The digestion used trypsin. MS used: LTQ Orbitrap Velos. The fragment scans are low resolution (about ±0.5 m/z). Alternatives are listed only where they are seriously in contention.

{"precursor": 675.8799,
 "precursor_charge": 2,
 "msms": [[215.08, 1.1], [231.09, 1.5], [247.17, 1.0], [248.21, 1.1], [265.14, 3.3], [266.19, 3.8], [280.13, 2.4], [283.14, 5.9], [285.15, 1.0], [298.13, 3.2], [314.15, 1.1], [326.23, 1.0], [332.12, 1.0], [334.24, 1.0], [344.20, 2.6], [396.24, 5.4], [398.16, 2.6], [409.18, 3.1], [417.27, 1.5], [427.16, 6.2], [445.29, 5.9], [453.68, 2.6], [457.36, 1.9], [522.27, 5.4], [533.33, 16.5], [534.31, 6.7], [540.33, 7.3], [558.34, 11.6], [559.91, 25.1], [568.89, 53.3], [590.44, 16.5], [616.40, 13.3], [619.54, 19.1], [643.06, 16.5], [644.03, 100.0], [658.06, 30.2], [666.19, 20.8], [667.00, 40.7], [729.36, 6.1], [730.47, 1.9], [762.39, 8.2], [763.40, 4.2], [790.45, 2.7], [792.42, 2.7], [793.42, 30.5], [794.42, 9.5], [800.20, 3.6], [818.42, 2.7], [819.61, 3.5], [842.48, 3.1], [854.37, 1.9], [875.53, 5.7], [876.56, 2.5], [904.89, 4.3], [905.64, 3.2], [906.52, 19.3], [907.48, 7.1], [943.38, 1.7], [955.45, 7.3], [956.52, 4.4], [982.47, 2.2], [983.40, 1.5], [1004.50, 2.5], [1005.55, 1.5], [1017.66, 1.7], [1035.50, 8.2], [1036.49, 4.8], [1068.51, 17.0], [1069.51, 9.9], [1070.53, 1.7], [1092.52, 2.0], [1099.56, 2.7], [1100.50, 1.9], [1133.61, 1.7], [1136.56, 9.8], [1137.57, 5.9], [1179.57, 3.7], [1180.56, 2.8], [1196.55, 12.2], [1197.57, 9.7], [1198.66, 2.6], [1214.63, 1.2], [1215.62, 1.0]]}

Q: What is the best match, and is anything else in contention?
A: LTTELIM[+15.9949]HIQK[+8.0142] [confident]

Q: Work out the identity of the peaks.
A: 265.14 y2-H2O, 266.19 y2-NH3, 283.14 y2, 298.13 b3-H2O, 396.24 y3, 427.16 b4-H2O, 445.29 b4, 533.33 y4, 534.31 y4 iso1, 540.33 b5-H2O, 558.34 b5, 559.91 y9-H2O++, 568.89 y9++, 619.54 y10++, 667.00 p-H2O++, 790.45 a7, 793.42 y6, 794.42 y6 iso1, 818.42 b7, 906.52 y7, 907.48 y7 iso1, 955.45 b8, 956.52 b8 iso1, 1035.50 y8, 1036.49 y8 iso1, 1068.51 b9, 1069.51 b9 iso1, 1136.56 y9, 1137.57 y9 iso1, 1179.57 b10-NH3, 1180.56 b10-NH3 iso1, 1196.55 b10, 1197.57 b10 iso1